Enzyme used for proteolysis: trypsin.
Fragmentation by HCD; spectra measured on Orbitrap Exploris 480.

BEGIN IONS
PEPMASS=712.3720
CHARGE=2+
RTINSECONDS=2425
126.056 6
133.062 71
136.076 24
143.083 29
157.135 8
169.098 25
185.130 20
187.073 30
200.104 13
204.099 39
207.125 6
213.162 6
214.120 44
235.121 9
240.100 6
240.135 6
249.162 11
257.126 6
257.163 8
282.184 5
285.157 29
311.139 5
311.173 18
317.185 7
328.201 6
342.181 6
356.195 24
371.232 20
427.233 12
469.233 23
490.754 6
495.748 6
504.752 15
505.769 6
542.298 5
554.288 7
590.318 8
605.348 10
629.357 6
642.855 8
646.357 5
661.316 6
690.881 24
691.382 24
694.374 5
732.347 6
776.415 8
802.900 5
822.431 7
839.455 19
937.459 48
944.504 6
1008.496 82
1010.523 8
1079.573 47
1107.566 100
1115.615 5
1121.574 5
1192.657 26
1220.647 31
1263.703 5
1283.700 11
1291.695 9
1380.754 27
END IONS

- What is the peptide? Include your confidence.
  YINRFQDAVLAN (0.99)

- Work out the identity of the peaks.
  b9: 1107.566
b8: 1008.496
y1: 133.062
b7: 937.459
a9: 1079.573
y2: 204.099
b10: 1220.647
y2-NH3: 187.073
a10: 1192.657
imm. Y: 136.076
b7 2+: 469.233
int LA: 185.130
b8 2+: 504.752
a2: 249.162
b11: 1291.695
int LA-CO: 157.135
b6: 822.431
y3: 317.185
b9 2+: 554.288
b8-H2O 2+: 495.748
int VL: 213.162
b5: 694.374

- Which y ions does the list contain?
  y1, y2 and y3.

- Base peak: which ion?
  The peak at m/z 1107.566 comes from b9, that is, the first 9 residues (YINRFQDAV), charge 1+.

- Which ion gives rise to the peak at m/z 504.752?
  The peak at m/z 504.752 belongs to b8 2+, i.e. the first 8 residues (YINRFQDA), charge 2+.

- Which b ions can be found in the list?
  b5, b6, b7, b8, b9, b10 and b11.